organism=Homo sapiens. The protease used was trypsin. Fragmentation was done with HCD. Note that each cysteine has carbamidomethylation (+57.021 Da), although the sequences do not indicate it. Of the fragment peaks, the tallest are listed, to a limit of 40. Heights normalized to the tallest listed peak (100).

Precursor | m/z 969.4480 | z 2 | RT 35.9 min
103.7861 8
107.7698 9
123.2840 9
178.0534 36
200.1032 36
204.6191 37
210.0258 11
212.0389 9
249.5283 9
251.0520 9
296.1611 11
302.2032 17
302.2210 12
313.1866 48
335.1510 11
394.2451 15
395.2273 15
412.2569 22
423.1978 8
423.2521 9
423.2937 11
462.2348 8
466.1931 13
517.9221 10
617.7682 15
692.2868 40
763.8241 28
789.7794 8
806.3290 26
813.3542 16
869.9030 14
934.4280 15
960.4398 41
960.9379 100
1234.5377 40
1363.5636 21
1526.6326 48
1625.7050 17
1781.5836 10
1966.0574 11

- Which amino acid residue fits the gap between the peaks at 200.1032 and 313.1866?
  The interval measures 113.0834 and matches leucine or isoleucine (L/I), residue mass 113.0841.

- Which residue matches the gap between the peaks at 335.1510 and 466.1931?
  It works out to 131.0421, which fits methionine (M) (residue mass 131.0405).

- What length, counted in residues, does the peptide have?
  Number of residues: 16.

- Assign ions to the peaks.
  335.1510 = y2 | 466.1931 = y3 | 692.2868 = y5 | 806.3290 = y6 | 934.4280 = y7 | 1234.5377 = y10 | 617.7682 = y10(2+) | 1363.5636 = y11 | 1526.6326 = y12 | 763.8241 = y12(2+) | 1625.7050 = y13 | 813.3542 = y13(2+) | 869.9030 = y14(2+) | 200.1032 = b2 | 313.1866 = b3 | 412.2569 = b4 | 296.1611 = b3-17 | 394.2451 = b4-18 | 395.2273 = b4-17 | 960.4398 = parent-18(2+) | 960.9379 = parent-17(2+)

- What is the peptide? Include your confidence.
  QAIVYEGQDKNPEMCR
Confidence: secure

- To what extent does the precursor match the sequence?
  The computed m/z is 969.4458; the error is therefore +2.2 ppm.

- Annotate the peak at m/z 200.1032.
  The peak at m/z 200.1032 is the ion b2, which here means the first 2 residues (QA), charge 1+.